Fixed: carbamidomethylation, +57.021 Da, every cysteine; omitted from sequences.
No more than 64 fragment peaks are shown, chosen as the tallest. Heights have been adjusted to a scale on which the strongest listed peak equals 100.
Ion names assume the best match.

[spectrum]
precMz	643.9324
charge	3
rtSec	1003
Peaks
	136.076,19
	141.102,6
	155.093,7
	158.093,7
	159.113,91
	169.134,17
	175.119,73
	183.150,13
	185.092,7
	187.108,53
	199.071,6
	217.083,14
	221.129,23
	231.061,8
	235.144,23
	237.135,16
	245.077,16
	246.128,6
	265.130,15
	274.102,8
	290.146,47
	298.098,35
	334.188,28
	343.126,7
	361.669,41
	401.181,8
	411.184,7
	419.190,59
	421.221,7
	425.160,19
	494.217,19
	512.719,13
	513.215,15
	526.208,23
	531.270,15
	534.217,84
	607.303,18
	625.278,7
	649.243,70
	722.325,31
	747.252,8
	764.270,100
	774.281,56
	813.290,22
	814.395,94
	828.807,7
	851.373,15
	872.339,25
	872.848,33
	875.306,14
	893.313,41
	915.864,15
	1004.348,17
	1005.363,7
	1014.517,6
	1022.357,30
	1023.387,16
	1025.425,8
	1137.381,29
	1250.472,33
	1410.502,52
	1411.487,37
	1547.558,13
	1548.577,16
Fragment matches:
y6	764.270
a2	159.113
y4	534.217
y1	175.119
y5	649.243
y3	419.190
y12^2	774.281
b2	187.108
y11	1410.502
y2	290.146
y7	893.313
int(HC)	298.098
y10	1250.472
y14^2+i	872.848
y8	1022.357
y9	1137.381
int(PVH)	334.188
y14^2	872.339
int(HCLD)	526.208
int(PVHC)	494.217
int(PVHCL)	607.303
y8-H2O	1004.348
int(DE)	245.077
int(VH)	237.135
y15^2	915.864
int(DE-CO)	217.083
y7-H2O	875.306
y12	1547.558
int(DD)	231.061
y3-H2O	401.181
int(SPVH)	421.221
int(HCL)	411.184
y1-NH3	158.093
int(SP)	185.092
Likeliest peptide: VSPVHCLDEEDDDEDR (confidence 99%)
Modified residues: only the fixed ones
Matched intensity: 68%
Bonds covered: 14 of 15
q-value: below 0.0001
Protein: Collagen alpha-1(XVIII) chain (Col18a1, P39061)
Position in protein: 682-697
Order not shown by the fragments: P3-V4

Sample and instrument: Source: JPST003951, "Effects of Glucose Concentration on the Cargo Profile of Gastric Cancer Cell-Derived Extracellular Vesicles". Sample organism: Mus musculus. Sample details: strain: GAN-KP gastric cancer cells; material: extracellular vesicles from conditioned medium. Proteins were cut into peptides with trypsin. Data acquired on Q Exactive.